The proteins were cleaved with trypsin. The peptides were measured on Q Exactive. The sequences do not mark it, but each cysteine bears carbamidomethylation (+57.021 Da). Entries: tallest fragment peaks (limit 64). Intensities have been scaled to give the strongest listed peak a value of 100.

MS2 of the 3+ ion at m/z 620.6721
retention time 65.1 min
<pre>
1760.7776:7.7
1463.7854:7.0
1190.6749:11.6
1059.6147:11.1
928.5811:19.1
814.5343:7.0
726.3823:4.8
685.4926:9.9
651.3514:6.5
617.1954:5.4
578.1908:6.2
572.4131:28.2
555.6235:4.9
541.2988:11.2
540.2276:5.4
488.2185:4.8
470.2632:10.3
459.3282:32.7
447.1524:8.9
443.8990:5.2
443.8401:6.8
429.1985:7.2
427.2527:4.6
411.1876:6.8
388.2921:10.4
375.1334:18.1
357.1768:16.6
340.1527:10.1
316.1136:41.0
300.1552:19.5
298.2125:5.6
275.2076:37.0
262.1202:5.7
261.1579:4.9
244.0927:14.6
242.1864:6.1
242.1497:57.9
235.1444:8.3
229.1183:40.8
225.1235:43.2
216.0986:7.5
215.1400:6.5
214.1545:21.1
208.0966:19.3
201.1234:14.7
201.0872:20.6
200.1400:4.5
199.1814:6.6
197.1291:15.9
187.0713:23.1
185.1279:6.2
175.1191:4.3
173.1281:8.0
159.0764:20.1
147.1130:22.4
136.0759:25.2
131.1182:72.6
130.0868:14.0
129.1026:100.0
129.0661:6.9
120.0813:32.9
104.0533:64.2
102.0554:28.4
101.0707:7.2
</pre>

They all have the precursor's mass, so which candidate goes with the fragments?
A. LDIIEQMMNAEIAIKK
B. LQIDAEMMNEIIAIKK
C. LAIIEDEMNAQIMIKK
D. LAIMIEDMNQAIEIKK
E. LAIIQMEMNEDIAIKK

The answer is B. b and y ions that find a matching peak: 6 for A, 13 for B, 5 for C, 5 for D and 7 for E.

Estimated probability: 99%
Explained peaks:
m/z 129.1026: y(1)-18
m/z 104.0533: imm M
m/z 242.1497: b(2)
m/z 225.1235: b(2)-17
m/z 316.1136: internal-DAE
m/z 275.2076: y(2)
m/z 459.3282: y(4)
m/z 102.0554: imm E
m/z 572.4131: y(5)
m/z 147.1130: y(1)
m/z 214.1545: a(2)
m/z 300.1552: internal-IDA
m/z 928.5811: y(8)
m/z 375.1334: internal-MNE
m/z 357.1768: internal-QID
m/z 130.0868: y(1)-17
m/z 1190.6749: y(10)
m/z 541.2988: b(5)
m/z 1059.6147: y(9)
m/z 388.2921: y(3)
m/z 470.2632: b(4)
m/z 685.4926: y(6)
m/z 447.1524: internal-DAEM
m/z 429.1985: internal-IDAE
m/z 101.0707: imm Q
m/z 814.5343: y(7)
m/z 651.3514: y(11)-18^2
m/z 298.2125: internal-IIA
m/z 488.2185: internal-MNEI
m/z 427.2527: internal-EIIA